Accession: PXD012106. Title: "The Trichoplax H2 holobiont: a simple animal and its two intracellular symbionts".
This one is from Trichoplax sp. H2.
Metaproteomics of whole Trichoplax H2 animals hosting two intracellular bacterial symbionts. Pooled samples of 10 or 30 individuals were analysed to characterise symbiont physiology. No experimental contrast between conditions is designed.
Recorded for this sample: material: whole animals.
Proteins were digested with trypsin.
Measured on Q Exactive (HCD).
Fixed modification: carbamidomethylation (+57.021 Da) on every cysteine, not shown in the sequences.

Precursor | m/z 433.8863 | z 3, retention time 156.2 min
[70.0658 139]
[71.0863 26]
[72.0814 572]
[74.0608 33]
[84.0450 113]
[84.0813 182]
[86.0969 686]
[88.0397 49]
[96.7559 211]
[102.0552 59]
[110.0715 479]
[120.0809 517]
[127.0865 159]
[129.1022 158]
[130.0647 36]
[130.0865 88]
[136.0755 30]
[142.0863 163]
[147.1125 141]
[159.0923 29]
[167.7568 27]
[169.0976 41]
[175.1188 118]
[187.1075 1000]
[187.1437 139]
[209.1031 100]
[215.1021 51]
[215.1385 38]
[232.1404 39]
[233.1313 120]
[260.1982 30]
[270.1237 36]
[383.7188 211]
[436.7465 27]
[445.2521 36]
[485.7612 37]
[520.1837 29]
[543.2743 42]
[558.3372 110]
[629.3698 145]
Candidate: DVDGFHALNVGR (99%)
Modified residues: none | Elemental formula: C56H86N18O18 | Theoretical neutral mass: 1298.6367 Da | Precursor error: +0.2 ppm | Matched intensity: 67% | Bonds covered: 8 of 11 | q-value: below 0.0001 | Source protein: methenyltetrahydrofolate cyclohydrolase (TRIADDRAFT_50697, B3S4R1) | Location: 131-142 | Measured neutral mass: 1298.637 Da | Residues the ladder does not order: D1-V2, G4-F5, N9-V10
Fragment annotation:
72.0814 → immonium V
86.0969 → immonium L/I
88.0397 → a1
110.0715 → immonium H
120.0809 → immonium F
175.1188 → y1
187.1075 → a2
209.1031 → internal HA
215.1021 → b2
232.1404 → y2
383.7188 → y7(2+)
445.2521 → y4
485.7612 → y9(2+)
543.2743 → y10(2+)
558.3372 → y5
629.3698 → y6